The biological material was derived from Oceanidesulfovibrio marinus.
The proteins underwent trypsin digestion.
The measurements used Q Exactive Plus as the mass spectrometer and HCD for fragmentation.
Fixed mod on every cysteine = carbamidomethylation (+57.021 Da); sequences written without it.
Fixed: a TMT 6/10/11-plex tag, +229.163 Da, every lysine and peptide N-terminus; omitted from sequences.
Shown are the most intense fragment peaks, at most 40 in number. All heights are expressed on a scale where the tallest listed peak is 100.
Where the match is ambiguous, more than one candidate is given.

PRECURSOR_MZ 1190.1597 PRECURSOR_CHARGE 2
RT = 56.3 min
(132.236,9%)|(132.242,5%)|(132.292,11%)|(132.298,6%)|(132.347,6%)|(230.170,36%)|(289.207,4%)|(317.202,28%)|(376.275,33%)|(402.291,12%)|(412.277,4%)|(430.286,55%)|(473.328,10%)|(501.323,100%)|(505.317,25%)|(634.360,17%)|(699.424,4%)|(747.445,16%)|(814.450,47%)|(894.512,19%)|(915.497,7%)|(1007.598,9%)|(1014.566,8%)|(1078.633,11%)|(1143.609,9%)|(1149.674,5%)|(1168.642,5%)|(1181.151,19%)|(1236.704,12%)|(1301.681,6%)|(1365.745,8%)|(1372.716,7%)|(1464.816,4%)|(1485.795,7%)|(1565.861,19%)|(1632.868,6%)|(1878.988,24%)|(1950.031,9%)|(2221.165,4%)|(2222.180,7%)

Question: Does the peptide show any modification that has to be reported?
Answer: No, nothing to report.

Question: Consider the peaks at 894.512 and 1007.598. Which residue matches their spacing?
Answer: Taking the difference yields 113.086, in agreement with leucine or isoleucine (L/I), residue mass 113.084.

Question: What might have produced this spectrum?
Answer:
* SIAPTDTVESAALFLEEK (very strong, 99%)

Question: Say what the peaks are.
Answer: 230.170 is intact tag, 289.207 is a(1), 317.202 is b(1), 376.275 is y(1), 402.291 is a(2), 412.277 is b(2)-H2O, 430.286 is b(2), 473.328 is a(3), 501.323 is b(3), 505.317 is y(2), 634.360 is y(3), 699.424 is b(5), 747.445 is y(4), 814.450 is b(6), 894.512 is y(5), 915.497 is b(7), 1007.598 is y(6), 1014.566 is b(8), 1078.633 is y(7), 1143.609 is b(9), 1149.674 is y(8), 1181.151 is parent-H2O²⁺, 1236.704 is y(9), 1301.681 is b(11), 1365.745 is y(10), 1372.716 is b(12), 1464.816 is y(11), 1485.795 is b(13), 1565.861 is y(12), 1632.868 is b(14), 1878.988 is y(15), 1950.031 is y(16)

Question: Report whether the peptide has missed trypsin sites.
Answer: No, none.

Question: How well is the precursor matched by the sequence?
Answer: Against the calculated m/z of 1190.1566, the error is +2.6 ppm.

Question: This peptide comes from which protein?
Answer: CBS domain-containing protein (DQK91_10005, A0A6P1ZHV5), residues 88 to 105.

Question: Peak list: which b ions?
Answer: b1, b2, b3, b5, b6, b7, b8, b9, b11, b12, b13 and b14.